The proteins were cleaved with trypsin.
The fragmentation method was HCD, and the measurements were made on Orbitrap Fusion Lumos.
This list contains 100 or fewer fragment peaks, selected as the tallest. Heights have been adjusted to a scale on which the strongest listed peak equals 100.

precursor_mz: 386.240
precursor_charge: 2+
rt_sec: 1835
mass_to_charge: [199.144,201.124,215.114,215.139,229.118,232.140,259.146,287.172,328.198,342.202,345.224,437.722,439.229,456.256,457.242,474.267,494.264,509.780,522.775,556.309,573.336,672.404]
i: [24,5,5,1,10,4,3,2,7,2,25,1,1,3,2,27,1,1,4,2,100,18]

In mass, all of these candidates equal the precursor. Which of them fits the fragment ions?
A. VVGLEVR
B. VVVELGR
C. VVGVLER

B, VVVELGR. Match counts for b and y ions: 4 for A, 7 for B and 4 for C.

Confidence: confident
Peak annotations: 232.140: y_2; 345.224: y_3; 474.267: y_4; 573.336: y_5; 287.172: y_5++; 672.404: y_6; 199.144: b_2; 215.114: y_2-NH3; 328.198: y_3-NH3; 456.256: y_4-H2O; 457.242: y_4-NH3; 556.309: y_5-NH3; 201.124: VE-CO internal; 229.118: VE internal; 342.202: VEL internal